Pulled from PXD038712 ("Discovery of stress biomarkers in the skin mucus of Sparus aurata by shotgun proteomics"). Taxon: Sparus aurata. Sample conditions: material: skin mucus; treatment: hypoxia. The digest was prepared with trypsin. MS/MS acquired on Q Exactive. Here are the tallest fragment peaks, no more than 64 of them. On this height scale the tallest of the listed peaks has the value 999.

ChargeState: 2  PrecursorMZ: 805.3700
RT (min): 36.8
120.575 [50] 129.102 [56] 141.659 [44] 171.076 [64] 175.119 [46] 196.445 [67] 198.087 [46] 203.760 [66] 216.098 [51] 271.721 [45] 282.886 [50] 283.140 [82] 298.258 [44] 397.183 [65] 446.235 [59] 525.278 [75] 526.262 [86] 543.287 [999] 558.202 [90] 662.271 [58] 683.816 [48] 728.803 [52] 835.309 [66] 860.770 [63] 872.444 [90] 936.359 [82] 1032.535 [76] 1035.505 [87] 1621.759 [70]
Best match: QSEETYDTIPGQNK
Conf.: probable, 90%
PTMs: none | Formula: C67H104N18O28 | Share of listed intensity explained: 67% | Bond coverage: 5 of 13 | Protein: Karyopherin (importin) beta 3 (IPO5, A0A671UIE3) | Protein positions: 29-42 | Organism: Sparus aurata | Observed mass: 1608.725 Da | Order not fixed by the main ion series: Q1-S2, E3-T5, D7-I9, G11-K14
Peaks accounted for: 129.10 y1-H2O; 198.09 b2-H2O; 216.10 b2; 283.14 int PGQ; 397.18 int PGQN; 446.24 y4; 526.26 y5-NH3; 543.29 y5; 558.20 b5-NH3; 835.31 b7-H2O; 872.44 y8; 936.36 b8-H2O; 1035.51 y9